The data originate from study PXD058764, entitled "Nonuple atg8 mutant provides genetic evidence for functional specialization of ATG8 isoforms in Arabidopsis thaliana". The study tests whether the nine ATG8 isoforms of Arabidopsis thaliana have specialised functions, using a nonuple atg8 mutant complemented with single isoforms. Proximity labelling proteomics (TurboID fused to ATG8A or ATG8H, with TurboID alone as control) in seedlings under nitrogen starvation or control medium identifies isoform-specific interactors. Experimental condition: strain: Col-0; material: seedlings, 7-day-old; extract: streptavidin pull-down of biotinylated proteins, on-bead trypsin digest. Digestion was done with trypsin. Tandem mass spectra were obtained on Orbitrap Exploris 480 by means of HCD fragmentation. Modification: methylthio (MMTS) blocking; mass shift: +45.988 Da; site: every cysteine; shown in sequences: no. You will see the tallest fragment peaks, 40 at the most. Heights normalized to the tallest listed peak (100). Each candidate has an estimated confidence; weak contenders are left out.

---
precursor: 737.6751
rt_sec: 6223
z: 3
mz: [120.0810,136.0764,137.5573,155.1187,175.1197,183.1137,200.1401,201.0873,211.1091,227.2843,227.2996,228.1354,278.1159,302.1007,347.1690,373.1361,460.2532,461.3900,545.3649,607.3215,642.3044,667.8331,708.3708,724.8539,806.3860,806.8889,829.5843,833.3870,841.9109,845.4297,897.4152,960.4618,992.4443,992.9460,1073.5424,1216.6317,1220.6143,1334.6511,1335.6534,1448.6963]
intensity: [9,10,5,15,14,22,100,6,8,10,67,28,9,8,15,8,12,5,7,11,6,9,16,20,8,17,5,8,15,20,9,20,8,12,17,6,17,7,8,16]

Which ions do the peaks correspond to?
175.12 (y1 +R); 347.17 (y3 +GD); 460.25 (y4 +L); 607.32 (y5 +F); 708.37 (y6 +T); 845.43 (y7 +H); 960.46 (y8 +D); 1073.54 (y9 +L); 1220.61 (y10 +F); 1334.65 (y11 +N); 667.83 (y11++); 1448.70 (y12 +N); 724.85 (y12++); 806.39 (y13++ +Y); 841.91 (y14++ +A); 992.44 (y17++ +GDE); 228.14 (b2 +NL); 833.39 (y14-NH3++); 897.42 (y15-H2O++); 211.11 (b2-NH3); 200.14 (a2); 201.09 (int. EA); 278.12 (int. YN); 302.10 (int. GDE); 373.14 (int. GDEA); 120.08 (immonium F); 136.08 (immonium Y); 992.95 (y17++ isotope); 1335.65 (y11 isotope)

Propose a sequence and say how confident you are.
NLGDEAYNNFLDHTFLGDR, probability 99%

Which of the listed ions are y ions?
y1, y3, y4, y5, y6, y7, y8, y9, y10, y11, y12, y13, y14 and y17.

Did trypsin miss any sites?
Zero missed sites.

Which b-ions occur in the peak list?
b2.

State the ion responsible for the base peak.
Ion a2 is the peak at m/z 200.1401: the first 2 residues (NL), charge 1+, minus CO.